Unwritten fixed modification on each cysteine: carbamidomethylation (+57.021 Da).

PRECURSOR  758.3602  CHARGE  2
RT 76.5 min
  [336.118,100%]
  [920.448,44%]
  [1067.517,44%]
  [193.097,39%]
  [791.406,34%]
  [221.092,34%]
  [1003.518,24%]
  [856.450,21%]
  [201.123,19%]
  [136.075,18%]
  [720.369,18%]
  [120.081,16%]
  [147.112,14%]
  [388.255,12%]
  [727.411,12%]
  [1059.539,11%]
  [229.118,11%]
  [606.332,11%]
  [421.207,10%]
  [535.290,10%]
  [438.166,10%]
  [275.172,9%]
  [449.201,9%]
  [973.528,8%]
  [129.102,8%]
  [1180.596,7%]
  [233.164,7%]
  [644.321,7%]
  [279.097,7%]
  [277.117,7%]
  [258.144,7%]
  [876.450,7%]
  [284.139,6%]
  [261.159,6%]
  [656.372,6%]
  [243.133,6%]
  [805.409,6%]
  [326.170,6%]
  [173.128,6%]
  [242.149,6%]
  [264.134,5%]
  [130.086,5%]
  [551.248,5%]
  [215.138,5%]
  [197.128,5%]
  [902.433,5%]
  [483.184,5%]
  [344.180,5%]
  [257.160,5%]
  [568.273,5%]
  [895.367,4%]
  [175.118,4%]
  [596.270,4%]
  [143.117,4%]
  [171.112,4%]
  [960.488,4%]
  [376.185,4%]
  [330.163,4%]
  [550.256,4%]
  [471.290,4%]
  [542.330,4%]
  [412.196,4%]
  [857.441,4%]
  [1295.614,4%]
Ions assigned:
  147.112 y1
  275.172 y2
  388.255 y3
  535.290 y4
  606.332 y5
  720.369 y6
  791.406 y7
  920.448 y8
  1067.517 y9
  1180.596 y10
  221.092 b2
  336.118 b3
  449.201 b4
  596.270 b5
  129.102 y1-H2O
  130.086 y1-NH3
  257.160 y2-H2O
  258.144 y2-NH3
  471.290 y4-CH4SO
  542.330 y5-CH4SO
  656.372 y6-CH4SO
  727.411 y7-CH4SO
  856.450 y8-CH4SO
  902.433 y8-H2O
  1003.518 y9-CH4SO
  193.097 a2
  421.207 a4
  568.273 a5
  201.123 internal DL-CO
  229.118 internal DL
  233.164 internal LF-CO
  242.149 internal LQ
  261.159 internal LF
  277.117 internal FE
  279.097 internal YD
  376.185 internal DLF
  120.081 imm F
  136.075 imm Y
ID: GYDLFEANAM[Oxidation]LQK
Confidence: 99%
Alternatives: none close
Modifications: oxidation on M10 | Elemental formula: C67H102N16O22S | Error: -1.1 ppm | Backbone bonds with an ion: 11 of 12 | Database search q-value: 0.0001

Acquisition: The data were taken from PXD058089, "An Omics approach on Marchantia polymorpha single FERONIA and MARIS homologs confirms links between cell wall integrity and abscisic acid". Sample: Marchantia polymorpha. Sample details: run type: fraction series; material: thallus with rhizoids; pooled conditions: Tak-1, Tak-2, Mpfer-1, Mpmri-1; extract: strong cation exchange fractionation; fraction: SCX fraction 5. Protease used: trypsin. Precursors were fragmented using HCD; instrument: Q Exactive Plus.